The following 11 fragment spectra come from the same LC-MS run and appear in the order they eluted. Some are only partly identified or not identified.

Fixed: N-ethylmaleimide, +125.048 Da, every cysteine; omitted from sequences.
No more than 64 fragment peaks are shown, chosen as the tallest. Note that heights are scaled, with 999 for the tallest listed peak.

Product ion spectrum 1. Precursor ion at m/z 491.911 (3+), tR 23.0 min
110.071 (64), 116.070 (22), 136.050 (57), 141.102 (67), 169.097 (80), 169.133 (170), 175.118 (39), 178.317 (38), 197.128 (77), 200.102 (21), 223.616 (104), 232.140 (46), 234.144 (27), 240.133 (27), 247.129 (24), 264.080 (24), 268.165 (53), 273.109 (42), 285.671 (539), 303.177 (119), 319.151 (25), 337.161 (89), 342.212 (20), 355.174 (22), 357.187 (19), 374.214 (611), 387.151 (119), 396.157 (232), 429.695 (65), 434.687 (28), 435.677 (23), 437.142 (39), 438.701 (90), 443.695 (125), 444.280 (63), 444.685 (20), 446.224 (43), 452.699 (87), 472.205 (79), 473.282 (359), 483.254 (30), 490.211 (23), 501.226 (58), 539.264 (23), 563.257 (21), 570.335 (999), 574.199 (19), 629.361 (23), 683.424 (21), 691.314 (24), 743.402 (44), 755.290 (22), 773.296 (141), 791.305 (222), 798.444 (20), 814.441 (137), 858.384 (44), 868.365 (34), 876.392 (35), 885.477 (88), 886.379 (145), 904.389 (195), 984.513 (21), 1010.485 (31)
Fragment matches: 175.12 y1, 232.14 y2, 303.18 y3, 374.21 y4, 473.28 y5, 570.34 y6, 285.67 y6^2+, 683.42 y7, 342.21 y7^2+, 798.44 y8, 984.51 y10, 200.10 b2, 337.16 b3, 490.21 b4, 791.31 b7, 396.16 b7^2+, 904.39 b8, 452.70 b8^2+, 501.23 b9^2+, 357.19 y4-NH3, 319.15 b3-H2O, 472.21 b4-H2O, 773.30 b7-H2O, 387.15 b7-H2O^2+, 886.38 b8-H2O, 443.70 b8-H2O^2+, 876.39 a8, 169.13 internal PV-CO, 197.13 internal PV, 268.17 internal PVA, 110.07 H immonium
Match: AQHH[+15.9949]GEDLPVAAGR - 0.75

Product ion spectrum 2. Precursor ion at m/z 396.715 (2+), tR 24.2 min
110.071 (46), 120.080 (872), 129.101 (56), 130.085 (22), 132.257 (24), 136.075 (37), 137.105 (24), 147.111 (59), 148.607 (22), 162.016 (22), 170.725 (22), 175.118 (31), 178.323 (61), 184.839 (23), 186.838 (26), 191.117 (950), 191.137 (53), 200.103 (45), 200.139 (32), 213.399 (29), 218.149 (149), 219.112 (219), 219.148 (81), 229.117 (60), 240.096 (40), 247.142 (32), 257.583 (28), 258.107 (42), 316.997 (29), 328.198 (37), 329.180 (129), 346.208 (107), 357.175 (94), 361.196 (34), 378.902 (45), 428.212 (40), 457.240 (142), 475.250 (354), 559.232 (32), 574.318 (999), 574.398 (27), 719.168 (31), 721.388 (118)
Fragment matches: 147.11 y1, 218.15 y2, 346.21 y3, 475.25 y4, 574.32 y5, 721.39 y6, 361.20 y6^2+, 219.11 b2, 129.10 y1-H2O, 130.09 y1-NH3, 200.14 y2-H2O, 328.20 y3-H2O, 329.18 y3-NH3, 457.24 y4-H2O, 191.12 a2, 200.10 internal QA, 219.15 internal FV-CO, 229.12 internal VE, 240.10 internal EQ-H2O, 247.14 internal FV, 258.11 internal EQ, 357.18 internal VEQ, 428.21 internal VEQA, 120.08 F immonium
Match: AFVEQAK - 0.99
Elemental formula: C36H57N9O11
Matched intensity: 88%
Bond coverage: 6 of 6

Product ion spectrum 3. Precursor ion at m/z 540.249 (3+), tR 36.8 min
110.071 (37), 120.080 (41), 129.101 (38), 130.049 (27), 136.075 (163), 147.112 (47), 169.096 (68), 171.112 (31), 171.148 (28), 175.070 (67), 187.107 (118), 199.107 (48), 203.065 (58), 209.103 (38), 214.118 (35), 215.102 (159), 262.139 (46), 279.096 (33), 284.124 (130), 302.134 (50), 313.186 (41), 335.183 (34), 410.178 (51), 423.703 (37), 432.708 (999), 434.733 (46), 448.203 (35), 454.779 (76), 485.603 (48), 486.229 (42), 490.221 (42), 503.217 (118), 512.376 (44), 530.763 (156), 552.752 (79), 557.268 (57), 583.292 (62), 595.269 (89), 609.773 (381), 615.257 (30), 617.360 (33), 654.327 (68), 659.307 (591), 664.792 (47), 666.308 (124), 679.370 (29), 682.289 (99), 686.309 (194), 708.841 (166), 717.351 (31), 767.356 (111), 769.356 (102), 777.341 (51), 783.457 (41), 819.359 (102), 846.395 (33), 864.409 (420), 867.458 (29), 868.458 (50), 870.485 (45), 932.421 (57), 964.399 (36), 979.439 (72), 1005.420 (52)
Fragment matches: 682.29 y6, 410.18 y7^2+, 1005.42 y8, 503.22 y8^2+, 552.75 y9^2+, 609.77 y10^2+, 659.31 y11^2+, 708.84 y12^2+, 203.07 b2, 302.13 b3, 284.12 b3-H2O, 175.07 a2, 313.19 internal VVN, 110.07 H immonium
Match: DSVVNVWHSHN[-17.0265]GER - 0.70

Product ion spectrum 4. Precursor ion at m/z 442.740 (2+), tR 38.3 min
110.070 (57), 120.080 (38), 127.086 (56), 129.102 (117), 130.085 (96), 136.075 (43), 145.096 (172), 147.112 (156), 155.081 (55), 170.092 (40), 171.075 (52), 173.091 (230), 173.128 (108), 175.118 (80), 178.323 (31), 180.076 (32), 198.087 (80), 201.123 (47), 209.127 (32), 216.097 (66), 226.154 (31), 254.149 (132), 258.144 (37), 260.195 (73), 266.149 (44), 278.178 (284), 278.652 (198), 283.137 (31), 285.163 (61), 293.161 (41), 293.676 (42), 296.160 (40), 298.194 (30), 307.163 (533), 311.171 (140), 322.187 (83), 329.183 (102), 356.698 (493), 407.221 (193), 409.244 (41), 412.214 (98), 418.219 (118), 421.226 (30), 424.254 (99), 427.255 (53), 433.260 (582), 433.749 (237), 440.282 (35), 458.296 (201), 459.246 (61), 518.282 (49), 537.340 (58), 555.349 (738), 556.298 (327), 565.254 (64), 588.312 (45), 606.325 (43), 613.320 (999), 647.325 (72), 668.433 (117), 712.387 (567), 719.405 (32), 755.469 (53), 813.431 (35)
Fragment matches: 175.12 y1, 322.19 y2, 459.25 y3, 556.30 y4, 278.65 y4^2+, 613.32 y5, 307.16 y5^2+, 712.39 y6, 356.70 y6^2+, 813.43 y7, 407.22 y7^2+, 173.09 b2, 329.18 b4, 155.08 b2-H2O, 254.15 b3-H2O, 311.17 b4-H2O, 145.10 a2, 173.13 internal TV-CO, 201.12 internal TV, 258.14 internal TVG, 110.07 H immonium, 120.08 F immonium
Match: ATVGPHFR - 0.99
Elemental formula: C40H61N13O10
Matched intensity: 52%
Bond coverage: 7 of 7

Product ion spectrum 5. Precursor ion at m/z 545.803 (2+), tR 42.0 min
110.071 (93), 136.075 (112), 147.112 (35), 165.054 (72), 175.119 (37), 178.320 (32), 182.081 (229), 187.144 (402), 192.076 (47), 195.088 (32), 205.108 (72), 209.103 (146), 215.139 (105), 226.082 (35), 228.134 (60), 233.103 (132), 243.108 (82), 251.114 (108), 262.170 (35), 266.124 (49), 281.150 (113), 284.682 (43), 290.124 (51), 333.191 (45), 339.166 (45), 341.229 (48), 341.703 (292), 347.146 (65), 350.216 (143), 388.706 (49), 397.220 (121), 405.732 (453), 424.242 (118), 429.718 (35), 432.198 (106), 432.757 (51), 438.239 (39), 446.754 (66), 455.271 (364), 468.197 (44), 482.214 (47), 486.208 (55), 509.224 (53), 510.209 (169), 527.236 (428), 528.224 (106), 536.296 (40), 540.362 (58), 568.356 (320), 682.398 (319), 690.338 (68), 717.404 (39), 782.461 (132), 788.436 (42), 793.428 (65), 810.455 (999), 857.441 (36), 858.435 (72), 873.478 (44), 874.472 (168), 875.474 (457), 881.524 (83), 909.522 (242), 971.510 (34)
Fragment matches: 182.08 y1, 281.15 y2, 341.23 b3, 455.27 b4, 568.36 b5, 284.68 b5^2+, 682.40 b6, 341.70 b6^2+, 810.46 b7, 405.73 b7^2+, 909.52 b8, 333.19 b6-NH3^2+, 793.43 b7-NH3, 397.22 b7-NH3^2+, 446.75 b8-NH3^2+, 540.36 a5, 782.46 a7, 881.52 a8, 228.13 internal NI, 243.11 internal NQ, 136.08 Y immonium
Match: RIANINQVY - 0.99
Elemental formula: C48H79N15O14
Matched intensity: 51%
Bond coverage: 6 of 8

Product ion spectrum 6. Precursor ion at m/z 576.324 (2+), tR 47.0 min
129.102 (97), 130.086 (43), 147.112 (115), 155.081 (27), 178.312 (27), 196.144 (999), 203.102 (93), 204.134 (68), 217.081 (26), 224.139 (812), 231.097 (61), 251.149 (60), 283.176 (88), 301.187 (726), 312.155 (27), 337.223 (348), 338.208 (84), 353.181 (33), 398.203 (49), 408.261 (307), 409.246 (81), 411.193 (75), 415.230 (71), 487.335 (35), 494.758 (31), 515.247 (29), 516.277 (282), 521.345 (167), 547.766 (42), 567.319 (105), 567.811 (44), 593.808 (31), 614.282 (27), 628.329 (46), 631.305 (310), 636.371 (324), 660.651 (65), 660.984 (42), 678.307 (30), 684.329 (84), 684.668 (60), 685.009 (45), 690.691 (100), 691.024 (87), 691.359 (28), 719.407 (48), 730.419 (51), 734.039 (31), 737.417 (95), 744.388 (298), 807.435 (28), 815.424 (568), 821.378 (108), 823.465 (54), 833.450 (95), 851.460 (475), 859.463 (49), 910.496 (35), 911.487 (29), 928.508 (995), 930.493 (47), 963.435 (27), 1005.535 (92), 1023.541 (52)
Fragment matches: none
Match: no reliable match

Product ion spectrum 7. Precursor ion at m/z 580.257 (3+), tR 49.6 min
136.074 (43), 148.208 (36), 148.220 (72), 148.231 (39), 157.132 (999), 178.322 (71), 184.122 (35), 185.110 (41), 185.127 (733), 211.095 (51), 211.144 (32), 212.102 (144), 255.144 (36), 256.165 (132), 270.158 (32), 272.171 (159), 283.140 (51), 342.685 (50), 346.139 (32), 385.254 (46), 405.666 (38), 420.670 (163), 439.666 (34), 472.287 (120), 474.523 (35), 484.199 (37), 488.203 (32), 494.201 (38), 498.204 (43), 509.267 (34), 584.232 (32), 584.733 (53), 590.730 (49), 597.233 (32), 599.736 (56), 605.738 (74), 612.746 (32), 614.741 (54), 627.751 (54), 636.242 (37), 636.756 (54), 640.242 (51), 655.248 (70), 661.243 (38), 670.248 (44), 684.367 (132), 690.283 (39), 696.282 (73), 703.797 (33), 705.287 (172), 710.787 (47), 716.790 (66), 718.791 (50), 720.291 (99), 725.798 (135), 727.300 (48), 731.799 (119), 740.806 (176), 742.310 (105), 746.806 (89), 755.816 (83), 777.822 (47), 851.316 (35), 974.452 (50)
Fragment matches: none
Match: not identified

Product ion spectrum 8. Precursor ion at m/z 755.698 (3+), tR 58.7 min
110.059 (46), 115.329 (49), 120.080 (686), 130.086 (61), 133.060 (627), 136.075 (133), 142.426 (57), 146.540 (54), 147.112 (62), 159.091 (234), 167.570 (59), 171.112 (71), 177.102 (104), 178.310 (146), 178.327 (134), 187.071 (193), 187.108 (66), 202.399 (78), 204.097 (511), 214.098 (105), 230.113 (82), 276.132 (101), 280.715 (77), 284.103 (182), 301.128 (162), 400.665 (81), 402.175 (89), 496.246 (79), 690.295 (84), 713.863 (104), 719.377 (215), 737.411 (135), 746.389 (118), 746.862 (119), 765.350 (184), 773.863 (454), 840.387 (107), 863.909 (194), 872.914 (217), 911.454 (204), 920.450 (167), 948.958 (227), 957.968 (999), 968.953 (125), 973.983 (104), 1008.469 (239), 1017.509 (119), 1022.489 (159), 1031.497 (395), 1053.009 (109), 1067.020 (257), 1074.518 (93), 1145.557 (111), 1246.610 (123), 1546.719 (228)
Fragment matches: 133.06 y1, 204.10 y2, 719.38 y7, 301.13 b2, 402.18 b3, 1546.72 b14, 773.86 b14^2+, 872.91 b16^2+, 957.97 b18^2+, 1031.50 b19^2+, 1067.02 b20^2+, 187.07 y2-NH3, 973.98 y19-H2O^2+, 284.10 b2-NH3, 765.35 b14-NH3^2+, 863.91 b16-H2O^2+, 920.45 b17-H2O^2+, 948.96 b18-H2O^2+, 1022.49 b19-H2O^2+, 171.11 internal AV, 120.08 F immonium, 136.08 Y immonium, 159.09 W immonium
Match: WNTAYGPPSQHHAVPTIGFAN - 0.90
Elemental formula: C104H145N29O29
Matched intensity: 67%
Bond coverage: 7 of 20

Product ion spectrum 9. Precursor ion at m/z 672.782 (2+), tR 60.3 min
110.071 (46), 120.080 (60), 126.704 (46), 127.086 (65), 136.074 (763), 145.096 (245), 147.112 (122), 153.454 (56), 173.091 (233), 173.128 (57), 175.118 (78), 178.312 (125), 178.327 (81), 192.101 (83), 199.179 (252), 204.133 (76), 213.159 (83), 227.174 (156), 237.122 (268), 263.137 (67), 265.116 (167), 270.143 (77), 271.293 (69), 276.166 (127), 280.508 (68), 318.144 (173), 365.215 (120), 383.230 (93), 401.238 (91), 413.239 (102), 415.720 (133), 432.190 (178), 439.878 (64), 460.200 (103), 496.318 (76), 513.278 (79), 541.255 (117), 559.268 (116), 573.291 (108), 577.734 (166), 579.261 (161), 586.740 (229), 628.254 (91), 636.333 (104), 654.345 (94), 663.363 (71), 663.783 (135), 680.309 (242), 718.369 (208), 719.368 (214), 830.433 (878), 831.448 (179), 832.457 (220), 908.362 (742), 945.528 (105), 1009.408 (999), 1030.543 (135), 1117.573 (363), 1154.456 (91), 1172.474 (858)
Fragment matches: 147.11 y1, 204.13 y2, 432.19 y3, 579.26 y4, 680.31 y5, 908.36 y6, 1009.41 y7, 1172.47 y8, 586.74 y8^2+, 173.09 b2, 1154.46 y8-H2O, 577.73 y8-H2O^2+, 628.25 y9-H2O^2+, 318.14 b3-H2O, 145.10 a2, 663.78 precursor-H2O^2+, 237.12 internal TY-CO, 265.12 internal TY, 120.08 F immonium, 136.07 Y immonium
Match: ATYTCTFCGK - 0.99
Elemental formula: C59H85N13O19S2
Matched intensity: 53%
Bond coverage: 8 of 9
Source protein: 60S ribosomal protein L37a (FGENESH: predicted gene_2.640, A0A061BBT3)

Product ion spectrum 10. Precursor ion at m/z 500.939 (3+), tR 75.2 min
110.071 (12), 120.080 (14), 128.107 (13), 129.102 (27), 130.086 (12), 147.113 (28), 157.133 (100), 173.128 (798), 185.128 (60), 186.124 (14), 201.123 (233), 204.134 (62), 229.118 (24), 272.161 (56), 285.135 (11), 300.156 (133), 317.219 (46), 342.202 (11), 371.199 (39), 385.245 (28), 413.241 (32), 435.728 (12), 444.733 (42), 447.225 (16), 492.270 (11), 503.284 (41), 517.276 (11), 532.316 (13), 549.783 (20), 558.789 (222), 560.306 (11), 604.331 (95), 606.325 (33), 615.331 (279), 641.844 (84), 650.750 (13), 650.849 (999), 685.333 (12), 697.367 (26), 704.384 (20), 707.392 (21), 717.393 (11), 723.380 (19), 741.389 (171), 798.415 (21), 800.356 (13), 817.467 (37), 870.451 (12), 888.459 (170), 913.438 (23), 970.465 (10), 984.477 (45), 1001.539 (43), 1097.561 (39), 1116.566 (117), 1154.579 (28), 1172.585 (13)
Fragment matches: 147.11 y1, 204.13 y2, 317.22 y3, 503.28 y5, 604.33 y6, 741.39 y7, 371.20 y7^2+, 888.46 y8, 444.73 y8^2+, 1001.54 y9, 1116.57 y10, 558.79 y10^2+, 615.33 y11^2+, 650.85 y12^2+, 707.39 y13^2+, 201.12 b2, 272.16 b3, 385.25 b4, 129.10 y1-H2O, 130.09 y1-NH3, 186.12 y2-H2O, 723.38 y7-H2O, 870.45 y8-H2O, 435.73 y8-H2O^2+, 492.27 y9-H2O^2+, 549.78 y10-H2O^2+, 606.33 y11-H2O^2+, 641.84 y12-H2O^2+, 173.13 a2, 157.13 internal LA-CO, 185.13 internal LA, 229.12 internal LD, 285.14 internal FH, 300.16 internal ALD, 342.20 internal LDL, 413.24 internal LALD, 110.07 H immonium, 120.08 F immonium
Match: SLALDLFHTGELGK - 0.99
Elemental formula: C68H109N17O21
Matched intensity: 92%
Bond coverage: 12 of 13

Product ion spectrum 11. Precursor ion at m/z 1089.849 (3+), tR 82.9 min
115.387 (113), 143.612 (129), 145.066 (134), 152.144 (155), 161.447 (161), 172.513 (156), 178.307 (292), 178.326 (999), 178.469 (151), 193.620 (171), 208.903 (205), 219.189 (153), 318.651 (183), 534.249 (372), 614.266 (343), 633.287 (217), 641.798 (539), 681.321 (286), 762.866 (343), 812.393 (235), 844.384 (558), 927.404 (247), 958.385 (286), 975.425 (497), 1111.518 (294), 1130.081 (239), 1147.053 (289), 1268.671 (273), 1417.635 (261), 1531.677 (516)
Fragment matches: 534.25 y5, 681.32 y6, 844.38 y7, 975.43 y8, 1417.64 y12, 1531.68 y13, 614.27 b5, 927.40 b8, 1111.52 b10, 641.80 b12^2+, 762.87 b14^2+, 812.39 b15^2+, 1147.05 b21^2+, 958.39 y8-NH3, 633.29 b12-NH3^2+
Match: AHYQNPSELANGLEVINNTNLMYFN[+0.9840]GSQK - 0.70 / AHYQNPSELANGLEVINNTNLMYFNGSQ[+0.9840]K - 0.10

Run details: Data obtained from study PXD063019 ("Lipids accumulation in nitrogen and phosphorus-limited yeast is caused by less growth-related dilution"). The study's record names Yarrowia lipolytica and Rhodotorula toruloides. The sample: strain: IFO0880; material: cells; method: label-free data-dependent acquisition, Orbitrap Fusion Lumos. Digested with trypsin. Which fragmentation method? HCD.